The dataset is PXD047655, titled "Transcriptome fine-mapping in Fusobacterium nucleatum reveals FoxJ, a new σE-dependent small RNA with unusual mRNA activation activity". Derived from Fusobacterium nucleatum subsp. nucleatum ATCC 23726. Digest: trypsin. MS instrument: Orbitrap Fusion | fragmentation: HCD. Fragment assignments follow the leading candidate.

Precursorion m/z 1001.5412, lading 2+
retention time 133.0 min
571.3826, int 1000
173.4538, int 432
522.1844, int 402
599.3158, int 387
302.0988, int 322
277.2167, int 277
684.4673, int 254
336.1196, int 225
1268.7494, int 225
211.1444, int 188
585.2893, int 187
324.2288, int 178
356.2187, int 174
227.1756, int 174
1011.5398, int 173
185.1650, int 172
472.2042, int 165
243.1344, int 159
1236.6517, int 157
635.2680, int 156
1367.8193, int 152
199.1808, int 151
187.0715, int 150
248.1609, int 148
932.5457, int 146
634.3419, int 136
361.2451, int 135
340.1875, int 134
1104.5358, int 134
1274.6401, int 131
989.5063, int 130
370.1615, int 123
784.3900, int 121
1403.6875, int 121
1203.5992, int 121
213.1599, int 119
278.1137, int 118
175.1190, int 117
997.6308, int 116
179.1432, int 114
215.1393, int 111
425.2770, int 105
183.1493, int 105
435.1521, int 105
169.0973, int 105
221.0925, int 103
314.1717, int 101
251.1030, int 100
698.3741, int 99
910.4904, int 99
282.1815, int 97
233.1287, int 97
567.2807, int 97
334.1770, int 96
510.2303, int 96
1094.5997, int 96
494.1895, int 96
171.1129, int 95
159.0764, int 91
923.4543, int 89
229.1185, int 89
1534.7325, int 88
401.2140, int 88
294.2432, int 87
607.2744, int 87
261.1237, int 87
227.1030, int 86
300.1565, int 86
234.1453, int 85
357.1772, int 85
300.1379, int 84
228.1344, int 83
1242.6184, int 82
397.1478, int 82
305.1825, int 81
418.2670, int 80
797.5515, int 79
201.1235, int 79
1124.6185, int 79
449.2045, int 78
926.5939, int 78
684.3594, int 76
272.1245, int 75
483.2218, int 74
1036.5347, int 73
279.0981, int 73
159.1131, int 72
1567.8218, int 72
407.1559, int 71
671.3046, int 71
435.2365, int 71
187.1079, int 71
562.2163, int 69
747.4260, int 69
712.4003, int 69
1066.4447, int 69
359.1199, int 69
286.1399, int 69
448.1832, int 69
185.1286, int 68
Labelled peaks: y2+ +TK = 248.1609 | y3+ +L = 361.2451 | y5+ +PL = 571.3826 | y6+ +L = 684.4673 | y7+ +I = 797.5515 | y8+ +E = 926.5939 | y9+ +A = 997.6308 | y12+ +GDV = 1268.7494 | y13+ +V = 1367.8193 | b2+ +N[Deamidated]A = 187.0715 | b3+ +D = 302.0988 | b5+ +YG = 522.1844 | b6+ +I = 635.2680 | a2+ = 159.0764 | a5+ = 494.1895 | a6+ = 607.2744 | int(VGD) = 272.1245 | int(DVA) = 286.1399 | int(VAE) = 300.1565 | int(AEI) = 314.1717 | int(ILP) = 324.2288 | int(YGI) = 334.1770 | int(DYG) = 336.1196 | int(EIL) = 356.2187 | int(ADYG) = 407.1559 | int(PLLT) = 425.2770 | int(DYGI) = 449.2045
Match: N[Deamidated]ADYGIVGDVAEILPLLTK
Estimated confidence: very strong, 98%
Alternatives: none in contention
Calculated mass: 2001.0670 Da | Error: +0.4 ppm | Bonds covered: 12 of 18 | Protein match: Rubredoxin (bcd, D5RDA0) | Position in protein: 538-556 | Protein's organism: Fusobacterium nucleatum | Neutral mass: 2001.068 Da